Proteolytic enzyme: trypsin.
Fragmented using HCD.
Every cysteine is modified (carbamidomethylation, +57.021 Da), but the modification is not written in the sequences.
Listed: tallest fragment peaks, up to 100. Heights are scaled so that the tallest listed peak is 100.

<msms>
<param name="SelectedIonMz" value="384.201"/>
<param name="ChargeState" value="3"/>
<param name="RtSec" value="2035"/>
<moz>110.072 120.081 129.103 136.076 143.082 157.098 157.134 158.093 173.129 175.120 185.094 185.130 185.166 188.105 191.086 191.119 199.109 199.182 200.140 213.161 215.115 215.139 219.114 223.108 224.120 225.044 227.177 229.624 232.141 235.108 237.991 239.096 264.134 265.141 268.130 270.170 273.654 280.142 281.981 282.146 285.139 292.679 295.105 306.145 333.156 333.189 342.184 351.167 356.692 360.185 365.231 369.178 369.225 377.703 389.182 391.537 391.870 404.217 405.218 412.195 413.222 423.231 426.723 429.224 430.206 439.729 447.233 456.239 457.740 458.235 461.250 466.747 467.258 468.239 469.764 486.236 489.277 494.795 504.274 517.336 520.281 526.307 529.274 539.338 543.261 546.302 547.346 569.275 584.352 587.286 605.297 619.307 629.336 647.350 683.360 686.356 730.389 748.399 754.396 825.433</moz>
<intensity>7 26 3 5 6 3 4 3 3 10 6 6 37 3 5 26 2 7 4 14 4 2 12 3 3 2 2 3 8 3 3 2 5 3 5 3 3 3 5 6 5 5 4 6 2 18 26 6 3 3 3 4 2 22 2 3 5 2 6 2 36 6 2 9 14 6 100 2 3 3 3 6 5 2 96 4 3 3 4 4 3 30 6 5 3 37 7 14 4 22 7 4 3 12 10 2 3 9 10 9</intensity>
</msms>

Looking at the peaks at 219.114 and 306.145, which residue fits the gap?
Gap: 87.031 | Match: serine (S) | Residue mass: 87.032

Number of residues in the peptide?
The peptide has 11 residues.

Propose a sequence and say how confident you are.
AFSPTTVNTGR
Reliability: very strong, 99%
Other candidates: none in contention

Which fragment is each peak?
* 120.081 = imm. F
* 157.098 = int. SP-CO
* 158.093 = y1-NH3
* 175.120 = y1
* 185.094 = int. SP
* 191.119 = a2
* 199.109 = int. PT
* 215.115 = y2-NH3
* 219.114 = b2
* 224.120 = y4²⁺
* 232.141 = y2
* 235.108 = int. FS
* 265.141 = y5-NH3²⁺
* 273.654 = y5²⁺
* 306.145 = b3
* 333.189 = y3
* 423.231 = y8²⁺
* 429.224 = y4-H2O
* 430.206 = y4-NH3
* 447.233 = y4
* 457.740 = y9-H2O²⁺
* 458.235 = y9-NH3²⁺
* 466.747 = y9²⁺
* 486.236 = b5-H2O
* 529.274 = y5-NH3
* 546.302 = y5
* 587.286 = b6-H2O
* 605.297 = b6
* 629.336 = y6-H2O
* 647.350 = y6
* 686.356 = b7-H2O
* 730.389 = y7-H2O
* 748.399 = y7

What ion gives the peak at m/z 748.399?
You are looking at y7 at m/z 748.399, which corresponds to the last 7 residues (TTVNTGR), charge 1+.

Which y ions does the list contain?
y1, y2, y3, y4, y5, y6, y7, y8 and y9.

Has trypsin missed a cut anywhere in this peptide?
No.

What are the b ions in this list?
b2, b3 and b6.